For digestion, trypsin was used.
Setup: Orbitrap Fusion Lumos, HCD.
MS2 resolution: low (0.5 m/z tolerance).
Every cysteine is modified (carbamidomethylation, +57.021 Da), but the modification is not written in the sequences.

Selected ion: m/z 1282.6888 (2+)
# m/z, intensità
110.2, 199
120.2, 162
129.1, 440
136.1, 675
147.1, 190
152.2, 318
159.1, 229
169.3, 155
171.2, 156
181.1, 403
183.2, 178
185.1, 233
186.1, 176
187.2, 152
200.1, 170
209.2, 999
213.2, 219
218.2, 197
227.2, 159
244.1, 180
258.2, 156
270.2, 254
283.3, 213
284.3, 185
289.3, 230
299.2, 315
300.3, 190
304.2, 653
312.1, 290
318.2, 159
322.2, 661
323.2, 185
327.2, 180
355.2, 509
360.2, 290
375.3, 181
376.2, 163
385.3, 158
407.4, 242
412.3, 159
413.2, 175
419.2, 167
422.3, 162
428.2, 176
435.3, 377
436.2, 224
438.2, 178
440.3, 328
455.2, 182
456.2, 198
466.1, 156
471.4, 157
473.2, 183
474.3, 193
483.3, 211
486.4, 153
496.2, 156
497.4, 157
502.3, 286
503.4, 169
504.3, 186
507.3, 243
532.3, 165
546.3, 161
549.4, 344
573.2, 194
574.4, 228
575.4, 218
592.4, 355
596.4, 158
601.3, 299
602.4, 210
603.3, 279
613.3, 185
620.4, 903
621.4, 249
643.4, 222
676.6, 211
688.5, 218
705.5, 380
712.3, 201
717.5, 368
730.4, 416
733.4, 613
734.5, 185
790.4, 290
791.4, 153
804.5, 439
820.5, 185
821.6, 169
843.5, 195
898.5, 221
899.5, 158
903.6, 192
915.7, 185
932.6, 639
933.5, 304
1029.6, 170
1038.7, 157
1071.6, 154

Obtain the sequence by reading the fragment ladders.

The precursor's neutral mass is 2563.363 Da, given m/z 1282.6888 and charge 2+.

y ladder from the C-terminus, baseline water + proton = 19.018:
y1 147.1: +128.1 = K/Q
y2 218.2: +71.1 = A
y3 289.3: +71.1 = A
y4 360.2: +70.9 = A
y5 473.2: +113.0 = L/I
y6 574.4: +101.2 = T
y8 790.4: +216.0 = a gap (could be D + T, or E + S, in either order)
y9 903.6: +113.2 = L/I
MH+ exceeds the last y ion by 1660.8, corresponding to a gap of unknown composition

b series, read from the N-terminus, starting from a proton (1.007):
b2 209.2: +208.2 = a gap (could be A + H, in either order)
b3 322.2: +113.0 = L/I
b4 435.3: +113.1 = L/I
b5 549.4: +114.1 = N
b6 620.4: +71.0 = A
b7 733.4: +113.0 = L/I
b8 804.5: +71.1 = A
b9 932.6: +128.1 = K/Q
b10 1029.6: +97.0 = P

Across the two ladders, b 1029.6 to the complement of y 903.6: 632.2 = a gap of unknown composition

These singly charged ions give only part of the sequence: [208.2]LLNALA(K/Q)P[632.2]L[216.0]TLAAA(K/Q). Mass does not tell L from I, so L stands for either.

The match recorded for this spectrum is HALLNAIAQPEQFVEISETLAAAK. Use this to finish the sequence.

208.2 Da is HA, whose residues add up to 208.096.
632.2 Da is EQFVE, whose residues add up to 632.281.
216.0 Da is SE, whose residues add up to 216.075.
Whole peptide: calculated 2563.365 Da, measured 2563.363.

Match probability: 99%
Marked peaks: 147.1 (y1); 218.2 (y2); 289.3 (y3); 360.2 (y4); 473.2 (y5); 574.4 (y6); 790.4 (y8); 903.6 (y9); 209.2 (b2); 322.2 (b3); 435.3 (b4); 549.4 (b5); 620.4 (b6); 733.4 (b7); 804.5 (b8); 932.6 (b9); 1029.6 (b10); 717.5 (b13^2+); 129.1 (y1-H2O); 304.2 (b3-H2O); 532.3 (b5-NH3); 603.3 (b6-NH3); 181.1 (a2); 407.4 (a4); 592.4 (a6); 705.5 (a7); 120.2 (imm(F)); 621.4 (b6 isotope); 734.5 (b7 isotope); 791.4 (y8 isotope); 933.5 (b9 isotope)